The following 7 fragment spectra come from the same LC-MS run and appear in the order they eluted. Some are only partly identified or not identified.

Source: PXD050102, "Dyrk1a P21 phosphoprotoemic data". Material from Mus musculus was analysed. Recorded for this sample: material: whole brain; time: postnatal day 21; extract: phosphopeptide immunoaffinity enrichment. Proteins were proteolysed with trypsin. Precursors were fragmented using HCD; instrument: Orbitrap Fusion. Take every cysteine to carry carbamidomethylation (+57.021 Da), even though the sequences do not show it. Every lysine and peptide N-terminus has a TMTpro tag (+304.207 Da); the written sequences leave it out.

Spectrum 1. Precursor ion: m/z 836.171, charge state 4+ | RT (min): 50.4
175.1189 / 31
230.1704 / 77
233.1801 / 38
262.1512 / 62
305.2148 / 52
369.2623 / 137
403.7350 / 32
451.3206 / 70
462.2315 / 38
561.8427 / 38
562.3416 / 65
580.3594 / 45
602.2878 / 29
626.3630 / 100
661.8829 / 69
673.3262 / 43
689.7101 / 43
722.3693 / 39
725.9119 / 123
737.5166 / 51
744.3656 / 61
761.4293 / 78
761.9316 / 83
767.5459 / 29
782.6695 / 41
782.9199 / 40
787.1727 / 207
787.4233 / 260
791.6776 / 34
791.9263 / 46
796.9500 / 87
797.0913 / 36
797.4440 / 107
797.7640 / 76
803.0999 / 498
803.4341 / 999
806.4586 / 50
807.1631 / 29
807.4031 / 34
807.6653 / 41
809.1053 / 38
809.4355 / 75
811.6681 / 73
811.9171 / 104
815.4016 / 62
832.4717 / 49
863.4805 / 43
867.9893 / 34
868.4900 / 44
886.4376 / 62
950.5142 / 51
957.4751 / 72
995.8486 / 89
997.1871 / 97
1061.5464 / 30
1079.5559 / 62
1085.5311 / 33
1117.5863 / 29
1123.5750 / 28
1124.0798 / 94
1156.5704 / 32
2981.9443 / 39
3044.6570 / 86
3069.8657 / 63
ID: KPESSKDS[+79.9663]S[+79.9663]EDESGPEEK, probability 0.20; KPES[+79.9663]SKDS[+79.9663]SEDESGPEEK, probability 0.15; KPESS[+79.9663]KDS[+79.9663]SEDESGPEEK, probability 0.15; KPES[+79.9663]S[+79.9663]KDSSEDESGPEEK, probability 0.15
Peaks accounted for under the best match:
* 305.21 = intact tag
* 369.26 = b1++
* 403.74 = y4++
* 451.32 = y1+
* 562.34 = b7+++
* 580.36 = y2+
* 737.52 = b1+
* 806.46 = y4+
* 811.67 = p-H3PO4++++
* 811.92 = p-H3PO4++++ iso1
* 863.48 = y5+
* 950.51 = y6+
* 1061.55 = y7-H2O+
* 1079.56 = y7+

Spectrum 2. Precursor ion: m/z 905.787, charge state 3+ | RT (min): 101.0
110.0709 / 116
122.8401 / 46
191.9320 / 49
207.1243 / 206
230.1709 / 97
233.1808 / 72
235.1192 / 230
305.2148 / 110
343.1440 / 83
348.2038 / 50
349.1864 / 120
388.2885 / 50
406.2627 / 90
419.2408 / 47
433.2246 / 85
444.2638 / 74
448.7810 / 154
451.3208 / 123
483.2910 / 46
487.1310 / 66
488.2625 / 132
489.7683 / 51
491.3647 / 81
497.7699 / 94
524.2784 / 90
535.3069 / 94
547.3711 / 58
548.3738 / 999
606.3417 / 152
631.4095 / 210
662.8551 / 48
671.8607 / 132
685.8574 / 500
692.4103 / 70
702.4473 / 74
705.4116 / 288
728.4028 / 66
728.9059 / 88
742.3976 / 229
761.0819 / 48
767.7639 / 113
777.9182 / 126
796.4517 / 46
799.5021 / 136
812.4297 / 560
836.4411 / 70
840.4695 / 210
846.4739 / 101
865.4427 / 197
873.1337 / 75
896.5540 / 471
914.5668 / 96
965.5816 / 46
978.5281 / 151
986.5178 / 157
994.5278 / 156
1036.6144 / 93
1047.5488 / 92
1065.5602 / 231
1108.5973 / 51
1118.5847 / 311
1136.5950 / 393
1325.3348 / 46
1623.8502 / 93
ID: TEAVCLSAPHLAS[+79.9663]PPAT[+79.9663]PK, probability 0.99
Mods: phosphorylation on S13 and phosphorylation on T17
Peaks accounted for:
* 110.07 = imm H
* 207.12 = internal PH-CO
* 235.12 = internal PH
* 305.21 = intact tag
* 348.20 = internal PHL
* 406.26 = b1+
* 419.24 = internal APHL
* 448.78 = y6-H3PO4++
* 451.32 = y1+
* 497.77 = y6++
* 535.31 = b2+
* 548.37 = y2+
* 606.34 = b3+
* 631.41 = y3-H3PO4+
* 685.86 = b10++
* 702.45 = y4-H3PO4+
* 705.41 = b4+
* 742.40 = b11++
* 777.92 = b12++
* 799.50 = y5-H3PO4+
* 812.43 = b13-H3PO4++
* 865.44 = b5+
* 873.13 = p-H3PO4+++
* 896.55 = y6-H3PO4+
* 978.53 = b6+
* 994.53 = y6+
* 1047.55 = b7-H2O+
* 1065.56 = b7+
* 1108.60 = a8+
* 1118.58 = b8-H2O+
* 1136.60 = b8+
* 1623.85 = b13-H3PO4+

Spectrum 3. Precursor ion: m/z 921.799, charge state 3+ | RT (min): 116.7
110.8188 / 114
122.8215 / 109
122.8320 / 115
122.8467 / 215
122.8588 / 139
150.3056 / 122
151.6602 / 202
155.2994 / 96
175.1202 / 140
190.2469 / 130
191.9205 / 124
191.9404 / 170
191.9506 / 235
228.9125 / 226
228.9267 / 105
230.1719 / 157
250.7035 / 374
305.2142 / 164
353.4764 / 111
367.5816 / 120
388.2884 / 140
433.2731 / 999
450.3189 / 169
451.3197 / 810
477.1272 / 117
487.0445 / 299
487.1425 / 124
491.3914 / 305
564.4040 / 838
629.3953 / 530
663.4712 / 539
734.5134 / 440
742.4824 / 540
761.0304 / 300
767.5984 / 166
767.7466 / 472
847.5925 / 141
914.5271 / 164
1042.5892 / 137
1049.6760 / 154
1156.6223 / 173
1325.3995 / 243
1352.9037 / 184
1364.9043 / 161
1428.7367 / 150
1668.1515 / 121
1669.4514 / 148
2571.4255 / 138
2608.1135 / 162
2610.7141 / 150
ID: QPVIGDQNSDS[+79.9663]DEM[+15.9949]LAVLK, probability 0.60; QPVIGDQNS[+79.9663]DSDEM[+15.9949]LAVLK, probability 0.40
Peaks accounted for under the best match:
* 305.21 = intact tag
* 433.27 = b1+
* 451.32 = y1+
* 564.40 = y2+
* 629.40 = b3+
* 663.47 = y3+
* 734.51 = y4+
* 742.48 = b4+
* 847.59 = y5+
* 914.53 = b6+
* 1042.59 = b7+
* 1156.62 = b8+

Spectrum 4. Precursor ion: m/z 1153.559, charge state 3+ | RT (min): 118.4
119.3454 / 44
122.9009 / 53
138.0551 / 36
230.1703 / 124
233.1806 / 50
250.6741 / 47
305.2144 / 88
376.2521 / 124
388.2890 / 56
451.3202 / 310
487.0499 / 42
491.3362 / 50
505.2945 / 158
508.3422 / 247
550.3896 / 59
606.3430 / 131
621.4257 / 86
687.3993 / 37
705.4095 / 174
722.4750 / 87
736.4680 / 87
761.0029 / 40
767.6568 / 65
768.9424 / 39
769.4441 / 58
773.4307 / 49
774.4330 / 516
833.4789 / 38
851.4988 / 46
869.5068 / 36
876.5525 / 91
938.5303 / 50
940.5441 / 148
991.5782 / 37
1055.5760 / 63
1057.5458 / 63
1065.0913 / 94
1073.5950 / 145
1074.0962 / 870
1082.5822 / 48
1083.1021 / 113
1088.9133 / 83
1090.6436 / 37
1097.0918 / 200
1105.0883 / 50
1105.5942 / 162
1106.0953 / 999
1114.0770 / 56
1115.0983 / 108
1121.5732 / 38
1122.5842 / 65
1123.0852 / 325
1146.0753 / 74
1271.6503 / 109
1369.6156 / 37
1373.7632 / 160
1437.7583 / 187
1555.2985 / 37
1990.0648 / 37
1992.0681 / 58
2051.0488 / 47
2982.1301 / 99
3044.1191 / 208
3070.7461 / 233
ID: KVAELEEEQSQGS[+79.9663]S[+79.9663]SYSDWVK, probability 0.15; KVAELEEEQSQGSS[+79.9663]S[+79.9663]YSDWVK, probability 0.15; KVAELEEEQSQGS[+79.9663]SS[+79.9663]YSDWVK, probability 0.10; KVAELEEEQS[+79.9663]QGSS[+79.9663]SYSDWVK, probability 0.10
Peaks accounted for under the best match:
* 305.21 = intact tag
* 451.32 = y1+
* 550.39 = y2+
* 736.47 = y3+
* 768.94 = b8++
* 769.44 = b8++ iso1
* 833.48 = y4-H2O+
* 851.50 = y4+
* 938.53 = y5+

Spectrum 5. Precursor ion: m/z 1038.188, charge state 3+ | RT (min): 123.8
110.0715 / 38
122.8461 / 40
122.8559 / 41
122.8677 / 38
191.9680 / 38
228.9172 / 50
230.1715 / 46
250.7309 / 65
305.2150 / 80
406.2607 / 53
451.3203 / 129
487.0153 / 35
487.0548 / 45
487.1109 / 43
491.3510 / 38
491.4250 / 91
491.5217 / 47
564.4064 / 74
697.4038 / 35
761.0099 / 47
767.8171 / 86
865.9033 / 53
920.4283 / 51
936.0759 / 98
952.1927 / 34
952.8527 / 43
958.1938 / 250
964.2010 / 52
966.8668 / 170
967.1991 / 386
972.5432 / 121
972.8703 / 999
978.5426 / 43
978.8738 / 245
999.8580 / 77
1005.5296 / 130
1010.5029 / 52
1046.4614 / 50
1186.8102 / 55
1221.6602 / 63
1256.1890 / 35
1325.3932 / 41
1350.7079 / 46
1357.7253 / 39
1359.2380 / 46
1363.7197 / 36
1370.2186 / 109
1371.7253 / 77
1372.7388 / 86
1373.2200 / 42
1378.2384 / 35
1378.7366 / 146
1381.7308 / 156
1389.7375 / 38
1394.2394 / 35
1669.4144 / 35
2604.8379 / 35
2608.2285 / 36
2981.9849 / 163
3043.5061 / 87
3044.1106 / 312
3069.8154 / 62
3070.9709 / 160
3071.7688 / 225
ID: TS[+79.9663]S[+79.9663]EEEDNRREEPSLLLVLK, probability 0.90
Mods: phosphorylation on S2 and phosphorylation on S3
Peaks accounted for:
* 305.22 = intact tag
* 406.26 = b1+
* 451.32 = y1+
* 564.41 = y2+
* 936.08 = y13++
* 1005.53 = p-H3PO4+++
* 1186.81 = y8+
* 1221.66 = y18-H3PO4++

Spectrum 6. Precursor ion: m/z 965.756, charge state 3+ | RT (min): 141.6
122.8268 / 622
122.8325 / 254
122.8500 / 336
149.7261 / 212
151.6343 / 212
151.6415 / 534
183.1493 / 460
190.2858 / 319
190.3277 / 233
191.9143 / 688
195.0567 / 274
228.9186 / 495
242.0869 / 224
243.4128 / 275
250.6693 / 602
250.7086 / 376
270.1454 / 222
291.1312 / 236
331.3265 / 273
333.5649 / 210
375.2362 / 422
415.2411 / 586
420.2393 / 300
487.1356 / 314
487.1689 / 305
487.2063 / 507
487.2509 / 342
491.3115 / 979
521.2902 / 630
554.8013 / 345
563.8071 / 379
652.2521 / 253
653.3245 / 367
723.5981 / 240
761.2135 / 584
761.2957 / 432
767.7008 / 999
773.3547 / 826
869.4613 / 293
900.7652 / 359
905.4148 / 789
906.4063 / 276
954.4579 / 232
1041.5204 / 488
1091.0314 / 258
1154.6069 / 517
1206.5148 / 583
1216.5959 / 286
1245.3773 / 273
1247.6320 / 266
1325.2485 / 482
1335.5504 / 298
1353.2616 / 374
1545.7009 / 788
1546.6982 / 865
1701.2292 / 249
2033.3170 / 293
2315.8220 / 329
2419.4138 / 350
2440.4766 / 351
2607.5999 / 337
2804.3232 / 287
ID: DTPAS[+79.9663]VDS[+79.9663]IPLEWDHDYDLSR, probability 0.85
Mods: phosphorylation on S5 and phosphorylation on S8
Peaks accounted for:
* 375.24 = y3+
* 420.24 = b1+
* 521.29 = b2+
* 653.32 = y5+
* 773.35 = y12++
* 905.41 = y7+
* 1206.51 = y9+
* 1335.55 = y10+
* 1545.70 = y12+
* 1546.70 = y12+ iso1

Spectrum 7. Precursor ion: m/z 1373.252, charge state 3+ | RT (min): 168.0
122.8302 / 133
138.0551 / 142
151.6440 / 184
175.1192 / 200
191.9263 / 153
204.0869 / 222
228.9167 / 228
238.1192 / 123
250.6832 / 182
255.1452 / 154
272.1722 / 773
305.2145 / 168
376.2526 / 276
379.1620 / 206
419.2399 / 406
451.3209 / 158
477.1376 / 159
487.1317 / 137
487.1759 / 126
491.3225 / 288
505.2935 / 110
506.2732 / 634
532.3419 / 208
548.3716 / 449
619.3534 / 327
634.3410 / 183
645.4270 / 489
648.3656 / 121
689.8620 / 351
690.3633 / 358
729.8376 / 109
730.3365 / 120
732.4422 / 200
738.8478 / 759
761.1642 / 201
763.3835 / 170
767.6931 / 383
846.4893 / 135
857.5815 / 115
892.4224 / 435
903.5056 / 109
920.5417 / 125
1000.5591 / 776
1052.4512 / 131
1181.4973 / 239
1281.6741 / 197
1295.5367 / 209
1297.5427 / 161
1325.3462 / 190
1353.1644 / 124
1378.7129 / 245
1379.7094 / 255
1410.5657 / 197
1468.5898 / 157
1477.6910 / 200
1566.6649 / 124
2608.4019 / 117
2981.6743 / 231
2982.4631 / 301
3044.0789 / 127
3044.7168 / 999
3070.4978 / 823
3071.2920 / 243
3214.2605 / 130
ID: AEEEECENDGVGGS[+79.9663]LLCSYGTPPDS[+79.9663]PGNLLSFPR, probability 0.35; AEEEECENDGVGGSLLCS[+79.9663]YGTPPDS[+79.9663]PGNLLSFPR, probability 0.30; AEEEECENDGVGGSLLCSYGT[+79.9663]PPDS[+79.9663]PGNLLSFPR, probability 0.20; AEEEECENDGVGGSLLCSY[+79.9663]GTPPDS[+79.9663]PGNLLSFPR, probability 0.05
Peaks accounted for under the best match:
* 175.12 = y1+
* 255.15 = y2-NH3+
* 272.17 = y2+
* 305.21 = intact tag
* 376.25 = b1+
* 419.24 = y3+
* 477.14 = internal PPDS[+79.9663]
* 505.29 = b2+
* 506.27 = y4+
* 619.35 = y5+
* 634.34 = b3+
* 689.86 = y13-H3PO4++
* 690.36 = y13-H3PO4++ iso1
* 729.84 = y13-H2O++
* 730.34 = y13-NH3++
* 732.44 = y6+
* 738.85 = y13++
* 763.38 = b4+
* 846.49 = y7+
* 892.42 = b5+
* 903.51 = y8+
* 1000.56 = y9+
* 1052.45 = b6+
* 1181.50 = b7+
* 1295.54 = b8+
* 1378.71 = y13-H3PO4+
* 1379.71 = y13-H3PO4+ iso1
* 1410.57 = b9+
* 1566.66 = b11+